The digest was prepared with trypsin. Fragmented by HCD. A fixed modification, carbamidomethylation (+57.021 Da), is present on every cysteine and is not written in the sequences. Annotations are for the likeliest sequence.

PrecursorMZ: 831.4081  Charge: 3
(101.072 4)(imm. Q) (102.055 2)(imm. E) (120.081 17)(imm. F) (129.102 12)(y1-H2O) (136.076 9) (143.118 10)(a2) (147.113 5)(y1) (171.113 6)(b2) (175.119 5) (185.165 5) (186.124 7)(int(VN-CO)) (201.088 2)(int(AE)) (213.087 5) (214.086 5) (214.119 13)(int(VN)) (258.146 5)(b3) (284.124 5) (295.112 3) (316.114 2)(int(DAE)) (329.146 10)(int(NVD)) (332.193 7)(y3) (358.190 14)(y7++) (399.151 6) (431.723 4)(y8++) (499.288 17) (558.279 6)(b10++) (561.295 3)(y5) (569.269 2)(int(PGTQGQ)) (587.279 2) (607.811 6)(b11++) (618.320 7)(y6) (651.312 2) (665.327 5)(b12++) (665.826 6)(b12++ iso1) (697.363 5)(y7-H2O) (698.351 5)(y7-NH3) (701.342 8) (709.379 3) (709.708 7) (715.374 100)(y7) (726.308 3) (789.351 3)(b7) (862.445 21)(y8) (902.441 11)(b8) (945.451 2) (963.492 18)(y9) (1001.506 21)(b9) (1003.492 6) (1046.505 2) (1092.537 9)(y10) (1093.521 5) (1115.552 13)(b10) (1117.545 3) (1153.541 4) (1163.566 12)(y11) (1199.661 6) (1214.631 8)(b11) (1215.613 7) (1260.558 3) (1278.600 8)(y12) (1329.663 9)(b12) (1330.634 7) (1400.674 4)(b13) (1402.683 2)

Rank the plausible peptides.
GLSMDRELVNVDAETFPGTQGQK
Conf.: firm

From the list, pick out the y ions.
y1, y3, y5, y6, y7, y8, y9, y10, y11 and y12.